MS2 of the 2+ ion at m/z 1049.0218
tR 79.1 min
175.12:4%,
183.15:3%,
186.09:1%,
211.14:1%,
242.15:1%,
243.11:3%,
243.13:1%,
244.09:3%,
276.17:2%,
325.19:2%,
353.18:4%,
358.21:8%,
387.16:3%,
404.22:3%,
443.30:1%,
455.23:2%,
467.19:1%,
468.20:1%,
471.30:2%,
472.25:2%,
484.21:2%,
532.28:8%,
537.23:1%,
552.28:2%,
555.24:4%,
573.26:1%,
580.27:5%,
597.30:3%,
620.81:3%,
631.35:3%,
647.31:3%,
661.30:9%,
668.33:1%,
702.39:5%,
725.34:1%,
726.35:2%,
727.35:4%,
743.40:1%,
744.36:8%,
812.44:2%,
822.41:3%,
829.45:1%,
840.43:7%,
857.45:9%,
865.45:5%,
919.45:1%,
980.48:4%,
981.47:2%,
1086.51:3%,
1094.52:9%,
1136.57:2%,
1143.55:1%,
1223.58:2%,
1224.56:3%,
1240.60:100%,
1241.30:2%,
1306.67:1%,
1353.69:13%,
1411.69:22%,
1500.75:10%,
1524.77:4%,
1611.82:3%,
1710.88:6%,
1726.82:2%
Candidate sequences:
1. ELQDSLGLFNDYAVQQTR, 90%
Theoretical neutral mass: 2096.0174 Da; Precursor error: +5.5 ppm; Cleavages seen: 14 of 17; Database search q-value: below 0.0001; Species: Paracoccus denitrificans; Precursor neutral mass: 2096.029 Da
Ion assignments: y(1) (175.12) | b(2) (243.13) | y(2) (276.17) | b(3)-H2O (353.18) | y(3) (404.22) | b(4)-H2O (468.20) | y(4) (532.28) | b(5)-H2O (555.24) | b(5) (573.26) | y(5) (631.35) | b(6)-H2O (668.33) | y(6) (702.39) | b(7)-H2O (725.34) | y(7) (865.45) | y(16)-NH3++ (919.45) | y(8) (980.48) | y(9) (1094.52) | y(10)-H2O (1223.58) | y(10)-NH3 (1224.56) | y(12) (1411.69) | y(13) (1524.77) | y(14) (1611.82) | y(15) (1726.82)

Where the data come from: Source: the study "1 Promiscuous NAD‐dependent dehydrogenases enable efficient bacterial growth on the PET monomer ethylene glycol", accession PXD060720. The sample was obtained from Paracoccus denitrificans SD1. Digestion was done with trypsin. Setup: Orbitrap Exploris 480, HCD.